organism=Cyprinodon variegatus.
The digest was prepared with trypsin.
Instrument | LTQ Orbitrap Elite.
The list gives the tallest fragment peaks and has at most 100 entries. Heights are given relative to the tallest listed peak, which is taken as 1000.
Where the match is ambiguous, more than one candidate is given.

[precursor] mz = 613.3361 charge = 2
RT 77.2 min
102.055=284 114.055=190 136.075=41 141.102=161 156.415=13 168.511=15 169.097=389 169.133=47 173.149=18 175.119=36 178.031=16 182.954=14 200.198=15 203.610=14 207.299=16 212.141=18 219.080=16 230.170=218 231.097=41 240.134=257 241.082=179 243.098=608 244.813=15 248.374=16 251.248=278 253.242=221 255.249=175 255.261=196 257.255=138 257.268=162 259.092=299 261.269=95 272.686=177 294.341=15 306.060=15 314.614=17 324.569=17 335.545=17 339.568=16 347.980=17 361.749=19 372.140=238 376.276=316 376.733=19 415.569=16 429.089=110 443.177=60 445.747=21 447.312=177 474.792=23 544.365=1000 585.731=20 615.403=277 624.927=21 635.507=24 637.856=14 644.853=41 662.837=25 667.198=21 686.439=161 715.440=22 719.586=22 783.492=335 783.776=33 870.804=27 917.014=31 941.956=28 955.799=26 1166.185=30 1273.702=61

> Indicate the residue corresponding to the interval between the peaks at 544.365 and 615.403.
The spacing of 71.038 matches alanine (A), whose residue mass is 71.037.

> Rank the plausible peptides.
[+42.0106]-AEEAPAAPAK[+229.1629] (near certain)

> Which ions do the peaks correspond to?
102.055 (imm. E), 114.055 (b1), 141.102 (internal AP-CO), 169.097 (internal AP), 230.170 (cleaved tag), 231.097 (internal EE-CO), 240.134 (internal APA), 241.082 (internal EE-H2O), 243.098 (b2), 259.092 (internal EE), 372.140 (b3), 376.276 (y1), 443.177 (b4), 447.312 (y2), 544.365 (y3), 615.403 (y4), 686.439 (y5), 783.492 (y6)

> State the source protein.
H15 domain-containing protein (A0A3Q2DWY9), residues 2 to 11.

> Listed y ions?
y1, y2, y3, y4, y5 and y6.

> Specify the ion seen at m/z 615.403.
At m/z 615.403 the ion is y4, which denotes the last 4 residues (APAK), charge 1+.